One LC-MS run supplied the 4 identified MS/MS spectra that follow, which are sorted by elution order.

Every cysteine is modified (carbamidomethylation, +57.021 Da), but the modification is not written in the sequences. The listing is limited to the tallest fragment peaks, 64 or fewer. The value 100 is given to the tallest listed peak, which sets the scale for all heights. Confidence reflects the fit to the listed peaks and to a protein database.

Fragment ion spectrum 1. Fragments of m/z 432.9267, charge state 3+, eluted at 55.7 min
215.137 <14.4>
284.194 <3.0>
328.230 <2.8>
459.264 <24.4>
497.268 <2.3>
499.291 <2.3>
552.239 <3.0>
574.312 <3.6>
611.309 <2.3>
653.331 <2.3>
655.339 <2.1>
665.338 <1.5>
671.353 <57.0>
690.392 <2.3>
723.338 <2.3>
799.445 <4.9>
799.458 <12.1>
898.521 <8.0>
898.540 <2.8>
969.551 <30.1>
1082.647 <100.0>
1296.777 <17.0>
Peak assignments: 215.137: b2 | 459.264: y4 | 653.331: y6-H2O | 671.353: y6 | 799.445: y7 | 898.521: y8 | 969.551: y9 | 1082.647: y10
Plausible peptides:
1. TLIAVKPDGVQR, almost certain, 99%
Modified residues: none | Monoisotopic mass: 1295.7561 Da

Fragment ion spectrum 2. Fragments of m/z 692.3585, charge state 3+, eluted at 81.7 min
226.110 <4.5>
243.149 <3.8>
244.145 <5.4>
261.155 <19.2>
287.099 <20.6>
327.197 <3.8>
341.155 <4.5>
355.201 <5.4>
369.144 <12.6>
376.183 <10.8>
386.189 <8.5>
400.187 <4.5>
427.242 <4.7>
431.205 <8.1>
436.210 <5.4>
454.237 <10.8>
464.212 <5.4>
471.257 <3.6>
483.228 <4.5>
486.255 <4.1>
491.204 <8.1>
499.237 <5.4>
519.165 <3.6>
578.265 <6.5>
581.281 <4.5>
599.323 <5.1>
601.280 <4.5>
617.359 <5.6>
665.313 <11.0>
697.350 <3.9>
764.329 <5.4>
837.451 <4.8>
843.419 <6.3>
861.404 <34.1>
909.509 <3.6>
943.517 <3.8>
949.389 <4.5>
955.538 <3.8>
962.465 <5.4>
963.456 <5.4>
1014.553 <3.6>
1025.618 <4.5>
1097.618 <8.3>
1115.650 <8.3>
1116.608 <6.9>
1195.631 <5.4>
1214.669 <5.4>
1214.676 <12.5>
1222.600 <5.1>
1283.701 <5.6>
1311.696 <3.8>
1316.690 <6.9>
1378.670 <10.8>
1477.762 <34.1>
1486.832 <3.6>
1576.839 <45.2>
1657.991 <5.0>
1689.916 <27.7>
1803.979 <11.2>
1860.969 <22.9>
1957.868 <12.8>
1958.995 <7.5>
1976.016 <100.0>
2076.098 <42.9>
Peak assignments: 261.155: y2 | 287.099: int DGN | 369.144: b4-NH3 | 376.183: y3 | 427.242: b8(2+) | 431.205: y8(2+) | 491.204: y4 | 599.323: b11-NH3(2+) | 764.329: y7 | 861.404: y8 | 1214.669: b11 | 1311.696: b12 | 1378.670: y12 | 1860.969: y17
Plausible peptides:
1. VDGNLVVRPYTPVSSDDNK, highly likely, 90%
Modified residues: none | Monoisotopic mass: 2074.0331 Da

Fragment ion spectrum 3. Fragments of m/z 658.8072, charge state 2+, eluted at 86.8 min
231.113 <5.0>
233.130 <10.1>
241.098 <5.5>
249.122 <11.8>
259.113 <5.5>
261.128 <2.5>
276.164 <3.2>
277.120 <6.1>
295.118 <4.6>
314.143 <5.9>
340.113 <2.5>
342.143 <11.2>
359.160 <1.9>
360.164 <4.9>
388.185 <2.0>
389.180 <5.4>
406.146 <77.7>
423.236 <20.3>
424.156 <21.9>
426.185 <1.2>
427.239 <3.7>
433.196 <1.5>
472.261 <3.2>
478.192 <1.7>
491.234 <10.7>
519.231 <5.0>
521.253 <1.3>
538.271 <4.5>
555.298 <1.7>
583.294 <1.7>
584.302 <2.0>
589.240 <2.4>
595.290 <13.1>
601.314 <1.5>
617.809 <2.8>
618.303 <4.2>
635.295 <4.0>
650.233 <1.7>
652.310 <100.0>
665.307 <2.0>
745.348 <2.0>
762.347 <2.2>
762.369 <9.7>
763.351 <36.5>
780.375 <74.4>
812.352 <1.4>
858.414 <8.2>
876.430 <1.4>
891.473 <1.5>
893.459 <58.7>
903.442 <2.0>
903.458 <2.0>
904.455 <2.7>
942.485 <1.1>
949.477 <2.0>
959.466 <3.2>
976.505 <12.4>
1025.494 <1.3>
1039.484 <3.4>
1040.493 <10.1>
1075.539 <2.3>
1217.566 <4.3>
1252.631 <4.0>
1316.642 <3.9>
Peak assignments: 249.122: a2 | 259.113: b2-H2O | 261.128: int M(ox)I | 276.164: y2 | 277.120: b2 | 406.146: b3-H2O | 423.236: y3 | 424.156: b3 | 519.231: b4-H2O | 538.271: y4 | 595.290: y5 | 635.295: y6-NH3 | 652.310: y6 | 665.307: b5 | 762.347: y7-H2O | 763.351: y7-NH3 | 780.375: y7 | 876.430: y8-NH3 | 893.459: y8 | 1040.493: y9
Plausible peptides:
1. EFM(ox)IQGGDFTR, almost certain, 99%
Modified residues: oxidation on M3 | Monoisotopic mass: 1315.5867 Da

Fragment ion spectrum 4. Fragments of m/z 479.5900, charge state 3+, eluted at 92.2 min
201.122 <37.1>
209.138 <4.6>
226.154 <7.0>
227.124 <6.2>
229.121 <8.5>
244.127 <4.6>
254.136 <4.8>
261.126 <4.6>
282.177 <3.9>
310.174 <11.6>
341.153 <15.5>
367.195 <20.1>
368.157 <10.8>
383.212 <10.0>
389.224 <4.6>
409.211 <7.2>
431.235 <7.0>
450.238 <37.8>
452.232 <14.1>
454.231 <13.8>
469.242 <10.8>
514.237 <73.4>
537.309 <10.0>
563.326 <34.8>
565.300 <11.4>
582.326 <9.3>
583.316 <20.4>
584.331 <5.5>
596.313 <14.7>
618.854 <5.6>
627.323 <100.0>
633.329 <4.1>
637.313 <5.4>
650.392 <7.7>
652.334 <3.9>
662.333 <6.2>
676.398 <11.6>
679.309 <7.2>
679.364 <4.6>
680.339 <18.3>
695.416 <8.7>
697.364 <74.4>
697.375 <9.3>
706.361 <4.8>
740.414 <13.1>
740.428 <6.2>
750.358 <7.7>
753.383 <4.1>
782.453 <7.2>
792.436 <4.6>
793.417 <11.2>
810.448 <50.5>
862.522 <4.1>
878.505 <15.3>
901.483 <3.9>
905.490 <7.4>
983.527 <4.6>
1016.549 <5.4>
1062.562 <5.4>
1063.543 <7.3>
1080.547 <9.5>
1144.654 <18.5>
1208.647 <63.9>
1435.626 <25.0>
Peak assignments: 201.122: a2 | 229.121: b2 | 310.174: y2 | 367.195: y3 | 431.235: int LLM(ox)G | 450.238: y4-CH4SO | 454.231: int PENL | 469.242: int KPEN | 514.237: y4 | 563.326: y5-CH4SO | 565.300: b5-H2O | 583.316: b5 | 596.313: y10-NH3(2+) | 627.323: y5 | 637.313: b11-NH3(2+) | 680.339: b6-NH3 | 697.364: b6 | 740.414: y6 | 782.453: a7 | 792.436: b7-H2O | 793.417: b7-NH3 | 810.448: b7 | 1016.549: y9-CH4SO | 1063.543: y9-NH3 | 1080.547: y9 | 1144.654: y10-CH4SO | 1208.647: y10
Plausible peptides:
1. DIKPENLLM(ox)GYK, almost certain, 99%
Modified residues: oxidation on M9 | Monoisotopic mass: 1435.7381 Da

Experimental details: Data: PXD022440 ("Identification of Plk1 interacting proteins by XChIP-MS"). Source species: Xenopus laevis. The study asks which chromatin-bound and nuclear proteins interact with Polo-like kinase 1 during unperturbed DNA replication in Xenopus egg extracts. Sperm nuclei replicated in extract for 15 or 60 minutes were cross-linked, their chromatin was sheared, and it was immunoprecipitated with anti-Plk1 or pre-immune control serum before shotgun proteomics. Sample details: material: chromatin immunoprecipitate from sperm nuclei replicated in egg extract; extract: formaldehyde cross-linked chromatin immunoprecipitation, in-gel tryptic digest. The digesting enzyme was trypsin. The instrument was TripleTOF 4600.